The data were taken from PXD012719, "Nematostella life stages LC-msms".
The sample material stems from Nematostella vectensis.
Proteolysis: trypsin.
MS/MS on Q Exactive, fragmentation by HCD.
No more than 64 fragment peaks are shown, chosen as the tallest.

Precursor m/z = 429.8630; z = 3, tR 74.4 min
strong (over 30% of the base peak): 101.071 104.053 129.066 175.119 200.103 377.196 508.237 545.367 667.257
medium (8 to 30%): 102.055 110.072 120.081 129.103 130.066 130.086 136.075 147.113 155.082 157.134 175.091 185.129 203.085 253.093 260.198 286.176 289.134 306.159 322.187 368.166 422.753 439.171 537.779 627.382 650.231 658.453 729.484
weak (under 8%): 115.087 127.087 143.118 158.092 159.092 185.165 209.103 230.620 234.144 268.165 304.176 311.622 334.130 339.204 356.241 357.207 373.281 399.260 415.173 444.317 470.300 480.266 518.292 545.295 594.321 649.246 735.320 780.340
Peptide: DHWGNGLMAMR
Estimated probability: 0.99
Not ruled out: none in contention
Modified residues: none | Chemical formula: C54H82N18O15S2 | Precursor error: +1.8 ppm | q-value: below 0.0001 | Source protein: Ferritin (NEMVEDRAFT_v1g208427, A7S8I5) | Residues: 164-174
Fragment annotation: 104.053: imm M, 110.072: imm H, 158.092: y1-NH3, 159.092: imm W, 175.091: int. MA-CO, 175.119: y1, 203.085: int. MA, 253.093: b2, 289.134: y2-NH3, 306.159: y2, 334.130: b6^2+, 377.196: y3, 415.173: int. WGNG, 439.171: b3, 508.237: y4, 649.246: b6-H2O, 650.231: b6-NH3, 667.257: b6, 780.340: b7